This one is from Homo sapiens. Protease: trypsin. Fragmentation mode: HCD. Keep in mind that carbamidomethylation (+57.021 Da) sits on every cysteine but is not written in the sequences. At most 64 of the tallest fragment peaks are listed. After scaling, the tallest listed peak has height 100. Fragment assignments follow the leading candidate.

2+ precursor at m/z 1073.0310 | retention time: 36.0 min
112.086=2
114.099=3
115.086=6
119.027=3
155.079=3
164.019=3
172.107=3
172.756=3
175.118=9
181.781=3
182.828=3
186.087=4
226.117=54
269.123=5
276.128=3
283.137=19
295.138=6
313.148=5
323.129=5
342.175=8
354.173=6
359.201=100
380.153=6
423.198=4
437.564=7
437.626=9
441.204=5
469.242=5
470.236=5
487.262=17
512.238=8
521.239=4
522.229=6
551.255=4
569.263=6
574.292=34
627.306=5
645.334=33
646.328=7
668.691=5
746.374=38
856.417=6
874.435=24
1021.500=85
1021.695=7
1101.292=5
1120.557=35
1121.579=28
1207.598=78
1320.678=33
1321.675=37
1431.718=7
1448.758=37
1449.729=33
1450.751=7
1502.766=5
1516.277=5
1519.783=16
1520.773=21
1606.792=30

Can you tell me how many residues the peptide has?
Residues: 21.

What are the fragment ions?
175.118 y1 | 359.201 y3 | 487.262 y4 | 574.292 y5 | 645.334 y6 | 746.374 y7 | 874.435 y8 | 1021.500 y9 | 1120.557 y10 | 1207.598 y11 | 1320.678 y12 | 1448.758 y13 | 1519.783 y14 | 1606.792 y15 | 186.087 b2 | 342.175 y3-NH3 | 469.242 y4-H2O | 470.236 y4-NH3 | 627.306 y6-H2O | 856.417 y8-H2O | 1431.718 y13-NH3 | 1502.766 y14-NH3 | 521.239 b6-H2O | 522.229 b6-NH3 | 155.079 GP internal | 226.117 PQ internal | 283.137 GPQ internal | 295.138 PQS-H2O internal | 313.148 PQS internal | 354.173 QAGP internal | 112.086 R-NH3 immonium | 1321.675 y12 M+1

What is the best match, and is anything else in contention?
1) GQAGPQSAQLSVFQTASQPSR [99%]

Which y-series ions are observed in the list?
y1, y3, y4, y5, y6, y7, y8, y9, y10, y11, y12, y13, y14 and y15.

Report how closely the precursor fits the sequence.
Calculation gives m/z 1073.0378, hence an error of -6.3 ppm.

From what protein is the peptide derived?
Cyclin-J (CCNJ, Q5T5M9), residues 250 to 270.

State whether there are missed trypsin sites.
No site was missed.